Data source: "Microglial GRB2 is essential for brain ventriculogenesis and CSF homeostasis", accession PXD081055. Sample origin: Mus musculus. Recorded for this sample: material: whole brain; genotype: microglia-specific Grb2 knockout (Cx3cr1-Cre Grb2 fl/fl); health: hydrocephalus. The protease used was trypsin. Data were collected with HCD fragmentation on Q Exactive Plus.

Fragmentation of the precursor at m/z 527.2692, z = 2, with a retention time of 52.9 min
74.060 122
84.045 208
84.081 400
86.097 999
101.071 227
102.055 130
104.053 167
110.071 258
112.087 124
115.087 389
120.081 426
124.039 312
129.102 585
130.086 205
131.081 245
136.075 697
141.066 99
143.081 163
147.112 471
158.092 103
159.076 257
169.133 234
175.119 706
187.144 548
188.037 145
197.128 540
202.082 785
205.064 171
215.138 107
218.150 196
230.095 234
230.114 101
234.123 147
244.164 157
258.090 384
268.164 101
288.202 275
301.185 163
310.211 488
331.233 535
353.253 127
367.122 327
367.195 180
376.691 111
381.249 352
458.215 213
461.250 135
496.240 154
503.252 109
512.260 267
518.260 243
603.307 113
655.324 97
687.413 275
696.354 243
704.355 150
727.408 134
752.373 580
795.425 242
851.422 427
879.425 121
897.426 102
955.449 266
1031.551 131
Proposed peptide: SAADLISQAR and a sodium ion in place of a proton (+21.982 Da), position not fixed by the fragments (prob. 65%); else something else (prob. 35%)
Precursor neutral mass: 1052.524 Da
Explained peaks:
  84.045 Q-17 immonium
  86.097 L/I immonium
  101.071 Q immonium
  112.087 R-17 immonium
  131.081 a2
  141.066 b2-18
  158.092 y1-17
  159.076 b2
  175.119 y1
  230.114 b3
  367.122 b4
  461.250 y4
  518.260 precursor-18^2
  687.413 y6